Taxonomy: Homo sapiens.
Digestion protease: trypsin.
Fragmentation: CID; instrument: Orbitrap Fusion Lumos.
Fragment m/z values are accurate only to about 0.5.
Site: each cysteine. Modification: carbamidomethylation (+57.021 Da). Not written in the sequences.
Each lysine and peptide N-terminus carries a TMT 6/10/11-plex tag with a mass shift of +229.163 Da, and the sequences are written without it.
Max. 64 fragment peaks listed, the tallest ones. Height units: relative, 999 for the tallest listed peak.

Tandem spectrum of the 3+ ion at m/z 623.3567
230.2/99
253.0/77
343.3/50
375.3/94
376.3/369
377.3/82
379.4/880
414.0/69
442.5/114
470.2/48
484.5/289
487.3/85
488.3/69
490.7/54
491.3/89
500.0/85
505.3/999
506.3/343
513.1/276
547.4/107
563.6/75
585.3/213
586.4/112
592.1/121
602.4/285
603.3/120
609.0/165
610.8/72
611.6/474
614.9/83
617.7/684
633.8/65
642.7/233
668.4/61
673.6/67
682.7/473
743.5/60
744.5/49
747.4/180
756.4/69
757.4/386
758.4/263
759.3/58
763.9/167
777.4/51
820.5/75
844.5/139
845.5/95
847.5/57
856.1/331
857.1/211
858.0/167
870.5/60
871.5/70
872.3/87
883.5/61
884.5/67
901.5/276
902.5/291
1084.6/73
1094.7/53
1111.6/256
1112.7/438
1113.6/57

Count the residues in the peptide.
The peptide is 13 residues long.

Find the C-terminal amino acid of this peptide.
K (lysine).

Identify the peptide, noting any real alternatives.
- LLETGTGPLHDEK (99%)

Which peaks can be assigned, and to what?
b1 at 343.3, y1 at 376.3, y1 iso1 at 377.3, y4(2+) at 379.4, b7-H2O(2+) at 442.5, y6(2+) at 484.5, y2-H2O at 487.3, b8(2+) at 500.0, y2 at 505.3, y2 iso1 at 506.3, y7(2+) at 513.1, b9-H2O(2+) at 547.4, y8(2+) at 563.6, b3 at 585.3, y9(2+) at 592.1, y3-H2O at 602.4, precursor-H2O(3+) at 617.7, y10(2+) at 642.7, b4-H2O at 668.4, b11(2+) at 682.7, b5 at 743.5, y4 at 757.4, b6 at 844.5, b6 iso1 at 845.5, y5 at 870.5, b7-H2O at 883.5, b7 at 901.5, b9 at 1111.6

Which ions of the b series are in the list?
b1, b3, b5, b6, b7, b8, b9 and b11.

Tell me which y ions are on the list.
y1, y2, y4, y5, y6, y7, y8, y9 and y10.

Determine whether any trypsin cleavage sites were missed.
Zero.